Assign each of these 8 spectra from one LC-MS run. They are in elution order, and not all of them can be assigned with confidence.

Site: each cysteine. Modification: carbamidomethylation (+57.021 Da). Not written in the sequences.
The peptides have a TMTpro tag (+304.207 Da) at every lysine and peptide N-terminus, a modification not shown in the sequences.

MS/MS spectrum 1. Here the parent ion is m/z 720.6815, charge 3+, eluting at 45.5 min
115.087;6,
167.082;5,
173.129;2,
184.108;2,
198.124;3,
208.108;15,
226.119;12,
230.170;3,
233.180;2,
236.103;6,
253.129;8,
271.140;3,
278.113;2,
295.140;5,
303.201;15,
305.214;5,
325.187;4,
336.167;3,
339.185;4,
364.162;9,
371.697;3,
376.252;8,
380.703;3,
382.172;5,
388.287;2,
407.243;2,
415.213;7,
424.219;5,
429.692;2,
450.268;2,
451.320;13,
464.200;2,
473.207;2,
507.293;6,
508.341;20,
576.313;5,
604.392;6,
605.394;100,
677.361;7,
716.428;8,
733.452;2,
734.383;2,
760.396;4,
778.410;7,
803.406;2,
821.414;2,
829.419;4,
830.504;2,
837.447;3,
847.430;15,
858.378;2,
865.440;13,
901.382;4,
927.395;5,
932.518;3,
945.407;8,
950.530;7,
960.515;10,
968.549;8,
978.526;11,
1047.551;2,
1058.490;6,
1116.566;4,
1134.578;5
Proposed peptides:
1) AMS[Phospho]TTSISS[Phospho]PQPGK [0.85]
2) AMST[Phospho]TSISS[Phospho]PQPGK [0.05]
Ions assigned, assuming the first:
115.087;6 <none>,
167.082;5 <none>,
173.129;2 <none>,
184.108;2 <none>,
198.124;3 <PQ-28 internal>,
208.108;15 <none>,
226.119;12 <PQ internal>,
230.170;3 <none>,
233.180;2 <none>,
236.103;6 <none>,
253.129;8 <none>,
271.140;3 <none>,
278.113;2 <none>,
295.140;5 <none>,
303.201;15 <y3(2+)>,
305.214;5 <whole tag>,
325.187;4 <none>,
336.167;3 <none>,
339.185;4 <none>,
364.162;9 <none>,
371.697;3 <none>,
376.252;8 <b1>,
380.703;3 <none>,
382.172;5 <none>,
388.287;2 <none>,
407.243;2 <y5-17(2+)>,
415.213;7 <none>,
424.219;5 <none>,
429.692;2 <none>,
450.268;2 <y6-98(2+)>,
451.320;13 <y1>,
464.200;2 <none>,
473.207;2 <none>,
507.293;6 <b2>,
508.341;20 <y2>,
576.313;5 <b3-98>,
604.392;6 <none>,
605.394;100 <y3>,
677.361;7 <b4-98>,
716.428;8 <y4-17>,
733.452;2 <y4>,
734.383;2 <none>,
760.396;4 <none>,
778.410;7 <b5-98>,
803.406;2 <none>,
821.414;2 <none>,
829.419;4 <none>,
830.504;2 <y5>,
837.447;3 <none>,
847.430;15 <none>,
858.378;2 <b5-18>,
865.440;13 <b6-98>,
901.382;4 <none>,
927.395;5 <none>,
932.518;3 <none>,
945.407;8 <b6-18>,
950.530;7 <none>,
960.515;10 <none>,
968.549;8 <none>,
978.526;11 <b7-98>,
1047.551;2 <none>,
1058.490;6 <b7-18>,
1116.566;4 <none>,
1134.578;5 <none>

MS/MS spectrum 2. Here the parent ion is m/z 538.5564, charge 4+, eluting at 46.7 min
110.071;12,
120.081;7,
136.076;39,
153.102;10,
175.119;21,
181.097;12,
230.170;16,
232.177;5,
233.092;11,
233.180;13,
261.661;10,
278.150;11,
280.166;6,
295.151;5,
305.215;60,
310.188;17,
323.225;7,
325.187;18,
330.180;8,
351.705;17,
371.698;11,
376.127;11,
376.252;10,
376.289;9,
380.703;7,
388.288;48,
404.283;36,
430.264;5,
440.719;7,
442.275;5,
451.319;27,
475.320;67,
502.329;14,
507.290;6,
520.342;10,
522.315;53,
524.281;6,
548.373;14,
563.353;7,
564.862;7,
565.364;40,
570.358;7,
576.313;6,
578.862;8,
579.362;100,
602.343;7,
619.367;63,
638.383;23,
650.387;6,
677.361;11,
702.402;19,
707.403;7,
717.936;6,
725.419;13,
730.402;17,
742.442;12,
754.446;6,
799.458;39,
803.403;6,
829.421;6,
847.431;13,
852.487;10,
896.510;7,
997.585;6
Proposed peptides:
1) VAYSKPPT[Phospho]PPLHR [0.99]
Ions assigned:
110.071;12 <immonium H>,
120.081;7 <none>,
136.076;39 <immonium Y>,
153.102;10 <none>,
175.119;21 <y1>,
181.097;12 <none>,
230.170;16 <none>,
232.177;5 <none>,
233.092;11 <none>,
233.180;13 <none>,
261.661;10 <y4(2+)>,
278.150;11 <none>,
280.166;6 <none>,
295.151;5 <y2-17>,
305.215;60 <whole tag>,
310.188;17 <y5(2+)>,
323.225;7 <none>,
325.187;18 <none>,
330.180;8 <none>,
351.705;17 <y6-98(2+)>,
371.698;11 <none>,
376.127;11 <PPT[Phospho] internal>,
376.252;10 <none>,
376.289;9 <a1>,
380.703;7 <none>,
388.288;48 <none>,
404.283;36 <b1>,
430.264;5 <none>,
440.719;7 <none>,
442.275;5 <none>,
451.319;27 <none>,
475.320;67 <b2>,
502.329;14 <SK-18 internal>,
507.290;6 <none>,
520.342;10 <SK internal>,
522.315;53 <y4>,
524.281;6 <none>,
548.373;14 <none>,
563.353;7 <none>,
564.862;7 <none>,
565.364;40 <none>,
570.358;7 <b5-18(2+)>,
576.313;6 <none>,
578.862;8 <none>,
579.362;100 <b5(2+)>,
602.343;7 <y5-17>,
619.367;63 <y5>,
638.383;23 <b3>,
650.387;6 <none>,
677.361;11 <none>,
702.402;19 <y6-98>,
707.403;7 <b4-18>,
717.936;6 <b8-98(2+)>,
725.419;13 <b4>,
730.402;17 <none>,
742.442;12 <none>,
754.446;6 <AYSK internal>,
799.458;39 <y7-98>,
803.403;6 <none>,
829.421;6 <none>,
847.431;13 <none>,
852.487;10 <none>,
896.510;7 <y8-98>,
997.585;6 <none>

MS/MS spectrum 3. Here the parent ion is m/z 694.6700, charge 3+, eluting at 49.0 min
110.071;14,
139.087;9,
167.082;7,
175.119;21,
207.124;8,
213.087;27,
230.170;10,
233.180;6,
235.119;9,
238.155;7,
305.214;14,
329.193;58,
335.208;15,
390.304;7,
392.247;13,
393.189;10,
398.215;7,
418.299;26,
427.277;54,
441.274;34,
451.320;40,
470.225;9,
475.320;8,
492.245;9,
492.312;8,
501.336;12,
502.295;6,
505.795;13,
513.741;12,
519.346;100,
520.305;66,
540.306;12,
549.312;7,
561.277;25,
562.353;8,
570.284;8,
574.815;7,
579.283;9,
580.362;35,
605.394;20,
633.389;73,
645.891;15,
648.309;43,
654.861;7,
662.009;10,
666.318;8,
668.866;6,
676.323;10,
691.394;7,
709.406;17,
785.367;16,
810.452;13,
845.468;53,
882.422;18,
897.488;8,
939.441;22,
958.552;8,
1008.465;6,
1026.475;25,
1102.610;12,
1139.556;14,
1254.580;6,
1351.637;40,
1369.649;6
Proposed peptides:
1) SQLPDLSGPHSYS[Phospho]PGR [0.98]
Ions assigned:
110.071;14 <immonium H>,
139.087;9 <none>,
167.082;7 <none>,
175.119;21 <y1>,
207.124;8 <PH-28 internal>,
213.087;27 <PD internal>,
230.170;10 <none>,
233.180;6 <none>,
235.119;9 <PH internal>,
238.155;7 <none>,
305.214;14 <whole tag>,
329.193;58 <y3>,
335.208;15 <none>,
390.304;7 <none>,
392.247;13 <b1>,
393.189;10 <y7-98(2+)>,
398.215;7 <y4-98>,
418.299;26 <none>,
427.277;54 <none>,
441.274;34 <none>,
451.320;40 <none>,
470.225;9 <y9-98(2+)>,
475.320;8 <none>,
492.245;9 <none>,
492.312;8 <a2>,
501.336;12 <none>,
502.295;6 <b2-18>,
505.795;13 <none>,
513.741;12 <y10-98(2+)>,
519.346;100 <none>,
520.305;66 <b2>,
540.306;12 <none>,
549.312;7 <none>,
561.277;25 <y5-98>,
562.353;8 <none>,
570.284;8 <y11-98(2+)>,
574.815;7 <none>,
579.283;9 <none>,
580.362;35 <none>,
605.394;20 <a3>,
633.389;73 <b3>,
645.891;15 <none>,
648.309;43 <y6-98>,
654.861;7 <none>,
662.009;10 <precursor-98(3+)>,
666.318;8 <none>,
668.866;6 <b10(2+)>,
676.323;10 <y13-98(2+)>,
691.394;7 <none>,
709.406;17 <none>,
785.367;16 <y7-98>,
810.452;13 <none>,
845.468;53 <b5>,
882.422;18 <y8-98>,
897.488;8 <none>,
939.441;22 <y9-98>,
958.552;8 <b6>,
1008.465;6 <none>,
1026.475;25 <y10-98>,
1102.610;12 <b8>,
1139.556;14 <y11-98>,
1254.580;6 <y12-98>,
1351.637;40 <y13-98>,
1369.649;6 <none>

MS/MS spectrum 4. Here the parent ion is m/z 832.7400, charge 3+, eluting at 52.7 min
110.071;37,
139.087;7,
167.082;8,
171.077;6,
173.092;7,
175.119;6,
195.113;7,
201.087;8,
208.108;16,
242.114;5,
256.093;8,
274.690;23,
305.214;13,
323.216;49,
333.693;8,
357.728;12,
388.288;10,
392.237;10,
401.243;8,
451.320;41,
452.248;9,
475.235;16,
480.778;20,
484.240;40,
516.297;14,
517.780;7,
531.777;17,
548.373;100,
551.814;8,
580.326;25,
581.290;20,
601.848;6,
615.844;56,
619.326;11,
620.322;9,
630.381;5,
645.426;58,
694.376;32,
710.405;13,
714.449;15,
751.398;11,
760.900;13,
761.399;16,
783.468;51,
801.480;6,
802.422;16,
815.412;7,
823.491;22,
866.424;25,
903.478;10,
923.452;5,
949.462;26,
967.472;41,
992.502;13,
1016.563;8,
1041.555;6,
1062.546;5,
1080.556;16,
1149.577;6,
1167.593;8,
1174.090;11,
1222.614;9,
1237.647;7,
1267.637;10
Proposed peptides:
1) M[Oxidation]EIGDTLSTAEESS[Phospho]PPK [0.98]
Ions assigned:
110.071;37 <none>,
139.087;7 <none>,
167.082;8 <none>,
171.077;6 <none>,
173.092;7 <TA internal>,
175.119;6 <none>,
195.113;7 <PP internal>,
201.087;8 <AE internal>,
208.108;16 <none>,
242.114;5 <none>,
256.093;8 <none>,
274.690;23 <y2(2+)>,
305.214;13 <whole tag>,
323.216;49 <y3(2+)>,
333.693;8 <none>,
357.728;12 <y4-98(2+)>,
388.288;10 <none>,
392.237;10 <none>,
401.243;8 <y5-98(2+)>,
451.320;41 <y1>,
452.248;9 <b1>,
475.235;16 <none>,
480.778;20 <none>,
484.240;40 <none>,
516.297;14 <none>,
517.780;7 <none>,
531.777;17 <none>,
548.373;100 <y2>,
551.814;8 <none>,
580.326;25 <none>,
581.290;20 <b2>,
601.848;6 <none>,
615.844;56 <none>,
619.326;11 <none>,
620.322;9 <none>,
630.381;5 <b3-64>,
645.426;58 <y3>,
694.376;32 <b3>,
710.405;13 <none>,
714.449;15 <y4-98>,
751.398;11 <b4>,
760.900;13 <none>,
761.399;16 <none>,
783.468;51 <none>,
801.480;6 <y5-98>,
802.422;16 <b5-64>,
815.412;7 <none>,
823.491;22 <none>,
866.424;25 <b5>,
903.478;10 <b6-64>,
923.452;5 <none>,
949.462;26 <b6-18>,
967.472;41 <b6>,
992.502;13 <none>,
1016.563;8 <b7-64>,
1041.555;6 <none>,
1062.546;5 <b7-18>,
1080.556;16 <b7>,
1149.577;6 <b8-18>,
1167.593;8 <b8>,
1174.090;11 <none>,
1222.614;9 <none>,
1237.647;7 <none>,
1267.637;10 <none>

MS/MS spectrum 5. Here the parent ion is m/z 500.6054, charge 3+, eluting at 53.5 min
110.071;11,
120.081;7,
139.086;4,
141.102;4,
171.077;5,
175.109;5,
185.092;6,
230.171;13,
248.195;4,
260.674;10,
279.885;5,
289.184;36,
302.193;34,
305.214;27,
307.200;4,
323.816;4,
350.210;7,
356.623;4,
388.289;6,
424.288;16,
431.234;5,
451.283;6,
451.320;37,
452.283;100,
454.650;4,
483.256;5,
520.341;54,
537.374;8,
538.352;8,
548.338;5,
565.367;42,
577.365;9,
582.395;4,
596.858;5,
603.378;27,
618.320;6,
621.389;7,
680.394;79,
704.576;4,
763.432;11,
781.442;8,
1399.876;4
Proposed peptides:
1) FIDTTS[Phospho]K [0.98]
Ions assigned:
110.071;11 <none>,
120.081;7 <immonium F>,
139.086;4 <none>,
141.102;4 <none>,
171.077;5 <none>,
175.109;5 <none>,
185.092;6 <none>,
230.171;13 <none>,
248.195;4 <none>,
260.674;10 <y2-98(2+)>,
279.885;5 <none>,
289.184;36 <none>,
302.193;34 <none>,
305.214;27 <whole tag>,
307.200;4 <none>,
323.816;4 <none>,
350.210;7 <none>,
356.623;4 <none>,
388.289;6 <none>,
424.288;16 <a1>,
431.234;5 <none>,
451.283;6 <none>,
451.320;37 <y1>,
452.283;100 <b1>,
454.650;4 <none>,
483.256;5 <none>,
520.341;54 <y2-98>,
537.374;8 <a2>,
538.352;8 <none>,
548.338;5 <none>,
565.367;42 <b2>,
577.365;9 <none>,
582.395;4 <none>,
596.858;5 <none>,
603.378;27 <none>,
618.320;6 <y2>,
621.389;7 <y3-98>,
680.394;79 <b3>,
704.576;4 <none>,
763.432;11 <b4-18>,
781.442;8 <b4>,
1399.876;4 <none>

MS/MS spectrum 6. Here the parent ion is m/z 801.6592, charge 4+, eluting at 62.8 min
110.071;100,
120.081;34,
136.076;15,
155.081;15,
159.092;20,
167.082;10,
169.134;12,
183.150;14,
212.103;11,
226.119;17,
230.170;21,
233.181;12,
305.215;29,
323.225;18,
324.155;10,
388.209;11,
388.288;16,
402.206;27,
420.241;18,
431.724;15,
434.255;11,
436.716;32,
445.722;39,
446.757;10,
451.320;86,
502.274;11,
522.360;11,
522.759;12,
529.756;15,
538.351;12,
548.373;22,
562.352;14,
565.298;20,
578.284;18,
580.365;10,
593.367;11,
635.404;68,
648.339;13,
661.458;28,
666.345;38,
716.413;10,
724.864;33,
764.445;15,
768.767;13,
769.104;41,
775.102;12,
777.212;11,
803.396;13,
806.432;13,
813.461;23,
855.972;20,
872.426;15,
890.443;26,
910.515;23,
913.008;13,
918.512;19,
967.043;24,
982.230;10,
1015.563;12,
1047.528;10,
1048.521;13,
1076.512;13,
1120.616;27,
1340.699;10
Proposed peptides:
1) EMTHSWPPPLTAIHT[Phospho]PSTAEPSK [0.80]
2) EMTHSWPPPLT[Phospho]AIHTPSTAEPSK [0.15]
Ions assigned, assuming the first:
110.071;100 <immonium H>,
120.081;34 <none>,
136.076;15 <none>,
155.081;15 <none>,
159.092;20 <immonium W>,
167.082;10 <none>,
169.134;12 <none>,
183.150;14 <none>,
212.103;11 <none>,
226.119;17 <none>,
230.170;21 <none>,
233.181;12 <none>,
305.215;29 <whole tag>,
323.225;18 <none>,
324.155;10 <none>,
388.209;11 <none>,
388.288;16 <none>,
402.206;27 <b4(2+)>,
420.241;18 <none>,
431.724;15 <none>,
434.255;11 <b1>,
436.716;32 <b5-18(2+)>,
445.722;39 <b5(2+)>,
446.757;10 <none>,
451.320;86 <y1>,
502.274;11 <none>,
522.360;11 <none>,
522.759;12 <none>,
529.756;15 <b6-18(2+)>,
538.351;12 <y2>,
548.373;22 <none>,
562.352;14 <none>,
565.298;20 <b2>,
578.284;18 <b7-18(2+)>,
580.365;10 <none>,
593.367;11 <PPLTAI internal>,
635.404;68 <y3>,
648.339;13 <b3-18>,
661.458;28 <none>,
666.345;38 <b3>,
716.413;10 <none>,
724.864;33 <none>,
764.445;15 <y4>,
768.767;13 <none>,
769.104;41 <none>,
775.102;12 <none>,
777.212;11 <none>,
803.396;13 <b4>,
806.432;13 <none>,
813.461;23 <none>,
855.972;20 <none>,
872.426;15 <b5-18>,
890.443;26 <b5>,
910.515;23 <none>,
913.008;13 <none>,
918.512;19 <y6-18>,
967.043;24 <y16-98(2+)>,
982.230;10 <none>,
1015.563;12 <y17-98(2+)>,
1047.528;10 <none>,
1048.521;13 <a6>,
1076.512;13 <b6>,
1120.616;27 <y8>,
1340.699;10 <y10-98>

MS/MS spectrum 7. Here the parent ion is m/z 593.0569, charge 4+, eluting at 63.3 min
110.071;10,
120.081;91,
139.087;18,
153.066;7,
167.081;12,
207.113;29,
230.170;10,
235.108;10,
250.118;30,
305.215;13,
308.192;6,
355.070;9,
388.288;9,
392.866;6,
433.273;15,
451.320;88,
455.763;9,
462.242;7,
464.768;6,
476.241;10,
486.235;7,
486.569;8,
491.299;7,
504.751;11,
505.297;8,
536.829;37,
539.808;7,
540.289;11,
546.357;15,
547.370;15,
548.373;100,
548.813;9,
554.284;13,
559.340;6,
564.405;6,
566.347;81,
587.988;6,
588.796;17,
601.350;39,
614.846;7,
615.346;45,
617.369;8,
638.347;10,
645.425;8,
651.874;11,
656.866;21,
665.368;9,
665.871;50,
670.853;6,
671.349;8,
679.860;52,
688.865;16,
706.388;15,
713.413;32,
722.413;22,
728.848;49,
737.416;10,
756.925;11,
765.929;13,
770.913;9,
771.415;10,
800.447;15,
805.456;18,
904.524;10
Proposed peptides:
1) RSS[Phospho]VHGVSFDISFDK [0.75]
2) RS[Phospho]SVHGVSFDISFDK [0.25]
Ions assigned, assuming the first:
110.071;10 <immonium H>,
120.081;91 <immonium F>,
139.087;18 <none>,
153.066;7 <none>,
167.081;12 <none>,
207.113;29 <SF-28 internal>,
230.170;10 <none>,
235.108;10 <SF internal>,
250.118;30 <none>,
305.215;13 <whole tag>,
308.192;6 <none>,
355.070;9 <none>,
388.288;9 <none>,
392.866;6 <none>,
433.273;15 <none>,
451.320;88 <y1>,
455.763;9 <b6-98(2+)>,
462.242;7 <none>,
464.768;6 <none>,
476.241;10 <b5(2+)>,
486.235;7 <b10(3+)>,
486.569;8 <b10(3+) 13C>,
491.299;7 <none>,
504.751;11 <b6(2+)>,
505.297;8 <b7-98(2+)>,
536.829;37 <none>,
539.808;7 <none>,
540.289;11 <none>,
546.357;15 <none>,
547.370;15 <none>,
548.373;100 <none>,
548.813;9 <b8-98(2+)>,
554.284;13 <b7(2+)>,
559.340;6 <none>,
564.405;6 <none>,
566.347;81 <y2>,
587.988;6 <none>,
588.796;17 <none>,
601.350;39 <none>,
614.846;7 <none>,
615.346;45 <none>,
617.369;8 <b3-98>,
638.347;10 <none>,
645.425;8 <none>,
651.874;11 <none>,
656.866;21 <none>,
665.368;9 <none>,
665.871;50 <none>,
670.853;6 <none>,
671.349;8 <none>,
679.860;52 <b10-98(2+)>,
688.865;16 <none>,
706.388;15 <none>,
713.413;32 <y3>,
722.413;22 <none>,
728.848;49 <b10(2+)>,
737.416;10 <none>,
756.925;11 <none>,
765.929;13 <none>,
770.913;9 <none>,
771.415;10 <none>,
800.447;15 <y4>,
805.456;18 <none>,
904.524;10 <none>

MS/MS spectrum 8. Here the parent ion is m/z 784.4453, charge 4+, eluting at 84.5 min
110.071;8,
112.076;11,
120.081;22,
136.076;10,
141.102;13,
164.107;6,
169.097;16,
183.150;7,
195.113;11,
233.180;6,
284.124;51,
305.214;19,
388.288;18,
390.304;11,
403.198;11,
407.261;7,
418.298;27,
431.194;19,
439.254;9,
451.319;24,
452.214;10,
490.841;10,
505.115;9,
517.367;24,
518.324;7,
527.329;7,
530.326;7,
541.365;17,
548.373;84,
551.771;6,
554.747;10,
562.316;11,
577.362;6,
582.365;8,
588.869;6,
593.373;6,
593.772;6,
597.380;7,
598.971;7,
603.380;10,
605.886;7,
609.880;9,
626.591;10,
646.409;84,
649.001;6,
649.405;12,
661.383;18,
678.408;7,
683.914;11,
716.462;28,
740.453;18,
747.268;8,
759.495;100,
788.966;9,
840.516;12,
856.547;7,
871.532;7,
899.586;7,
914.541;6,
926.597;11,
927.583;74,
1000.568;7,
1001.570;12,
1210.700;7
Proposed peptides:
1) IVELPAPADFLSLS[Phospho]SETKPK [0.90]
2) IVELPAPADFLSLSS[Phospho]ETKPK [0.05]
Ions assigned, assuming the first:
110.071;8 <none>,
112.076;11 <none>,
120.081;22 <immonium F>,
136.076;10 <none>,
141.102;13 <PA-28 internal>,
164.107;6 <none>,
169.097;16 <PA internal>,
183.150;7 <none>,
195.113;11 <none>,
233.180;6 <none>,
284.124;51 <PAD internal>,
305.214;19 <whole tag>,
388.288;18 <none>,
390.304;11 <a1>,
403.198;11 <none>,
407.261;7 <none>,
418.298;27 <b1>,
431.194;19 <PADF internal>,
439.254;9 <VELP internal>,
451.319;24 <y1>,
452.214;10 <PAPAD internal>,
490.841;10 <y3(2+)>,
505.115;9 <none>,
517.367;24 <b2>,
518.324;7 <none>,
527.329;7 <none>,
530.326;7 <none>,
541.365;17 <y4(2+)>,
548.373;84 <y2>,
551.771;6 <none>,
554.747;10 <none>,
562.316;11 <none>,
577.362;6 <none>,
582.365;8 <none>,
588.869;6 <none>,
593.373;6 <none>,
593.772;6 <none>,
597.380;7 <none>,
598.971;7 <none>,
603.380;10 <none>,
605.886;7 <y5(2+)>,
609.880;9 <none>,
626.591;10 <none>,
646.409;84 <b3>,
649.001;6 <none>,
649.405;12 <y6(2+)>,
661.383;18 <none>,
678.408;7 <none>,
683.914;11 <y7-98(2+)>,
716.462;28 <none>,
740.453;18 <y8-98(2+)>,
747.268;8 <none>,
759.495;100 <b4>,
788.966;9 <none>,
840.516;12 <y10-98(2+)>,
856.547;7 <b5>,
871.532;7 <none>,
899.586;7 <a6>,
914.541;6 <none>,
926.597;11 <none>,
927.583;74 <b6>,
1000.568;7 <none>,
1001.570;12 <none>,
1210.700;7 <b9>

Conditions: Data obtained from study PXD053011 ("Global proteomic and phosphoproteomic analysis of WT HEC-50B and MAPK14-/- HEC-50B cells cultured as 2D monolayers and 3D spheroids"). The sample was taken from Homo sapiens. Conditions of this sample: strain: HEC-50B; material: cells; time: 12 days culture; extract: phosphopeptides (Fe-NTA enrichment); mixed conditions: wild type and MAPK14 knockout, 2D monolayer and 3D spheroid; fraction: 1. The digesting enzyme was trypsin. Run on Orbitrap Exploris 480, fragmented with HCD.